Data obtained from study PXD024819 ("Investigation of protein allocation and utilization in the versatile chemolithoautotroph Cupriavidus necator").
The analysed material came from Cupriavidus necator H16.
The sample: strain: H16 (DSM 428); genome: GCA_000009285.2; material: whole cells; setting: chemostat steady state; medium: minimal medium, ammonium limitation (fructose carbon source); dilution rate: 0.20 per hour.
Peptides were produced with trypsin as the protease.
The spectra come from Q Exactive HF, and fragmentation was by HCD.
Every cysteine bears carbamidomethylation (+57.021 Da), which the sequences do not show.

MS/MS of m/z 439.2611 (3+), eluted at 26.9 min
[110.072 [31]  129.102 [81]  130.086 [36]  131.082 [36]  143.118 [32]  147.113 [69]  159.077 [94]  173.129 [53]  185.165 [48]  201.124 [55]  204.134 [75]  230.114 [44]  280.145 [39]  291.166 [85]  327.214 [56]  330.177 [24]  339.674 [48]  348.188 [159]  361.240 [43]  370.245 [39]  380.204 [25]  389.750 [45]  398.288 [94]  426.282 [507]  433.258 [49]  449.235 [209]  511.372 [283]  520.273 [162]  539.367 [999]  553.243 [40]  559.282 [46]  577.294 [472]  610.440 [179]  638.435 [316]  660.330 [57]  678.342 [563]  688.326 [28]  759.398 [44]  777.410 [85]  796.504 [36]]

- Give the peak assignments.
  {"147.113": "y1 +K", "204.134": "y2 +G", "291.166": "y3 +S", "348.188": "y4 +G", "449.235": "y5 +T", "520.273": "y6 +A", "577.294": "y7 +G", "678.342": "y8 +T", "339.674": "y8 2+", "777.410": "y9 +V", "327.214": "b3 +RGL", "426.282": "b4 +V", "539.367": "b5 +I", "638.435": "b6 +V", "370.245": "b7 2+ +T", "796.504": "b8 +G", "129.102": "y1-H2O", "130.086": "y1-NH3", "330.177": "y4-H2O", "559.282": "y7-H2O", "280.145": "y7-H2O 2+", "660.330": "y8-H2O", "759.398": "y9-H2O", "380.204": "y9-H2O 2+", "361.240": "b7-H2O 2+", "389.750": "b8-H2O 2+", "398.288": "a4", "511.372": "a5", "610.440": "a6", "433.258": "parent-H2O 3+", "131.082": "internal TG-CO", "159.077": "internal TG", "173.129": "internal VT-CO", "201.124": "internal VT", "230.114": "internal TGA"}

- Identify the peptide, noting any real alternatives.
  RGLVIVTGATGSGK
Probability correct: 99%
Competing matches: none in contention

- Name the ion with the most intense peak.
  The peak at m/z 539.367 is b5: the first 5 residues (RGLVI), charge 1+.